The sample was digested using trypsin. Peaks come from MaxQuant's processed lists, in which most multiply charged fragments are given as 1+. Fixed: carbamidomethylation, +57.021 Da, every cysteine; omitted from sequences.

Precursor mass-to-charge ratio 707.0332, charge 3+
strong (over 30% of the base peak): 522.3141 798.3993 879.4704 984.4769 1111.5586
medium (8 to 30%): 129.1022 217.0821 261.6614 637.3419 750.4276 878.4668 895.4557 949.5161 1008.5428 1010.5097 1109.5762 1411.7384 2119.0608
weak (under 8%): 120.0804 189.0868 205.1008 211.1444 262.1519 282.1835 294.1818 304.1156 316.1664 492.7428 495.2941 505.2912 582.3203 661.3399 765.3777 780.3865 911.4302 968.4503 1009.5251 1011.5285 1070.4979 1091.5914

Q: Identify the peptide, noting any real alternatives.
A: SESPKPTAPLTMEIDPHLR, confident, 99%

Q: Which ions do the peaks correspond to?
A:
189.0868  a2
211.1444  PL internal
217.0821  b2
261.6614  y4²⁺
282.1835  APL internal
304.1156  b3
495.2941  PKPTA internal
505.2912  y4-NH3
522.3141  y4
637.3419  y5
750.4276  y6
780.3865  b8-H2O
798.3993  b8
879.4704  y7
895.4557  b9
1008.5428  b10
1010.5097  y8
1109.5762  b11
1111.5586  y9

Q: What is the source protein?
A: Serrate RNA effector molecule homolog (LOC113496972, A0A7E5VVN6, Trichoplusia ni), residues 311 to 329.

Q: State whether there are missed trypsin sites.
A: None present.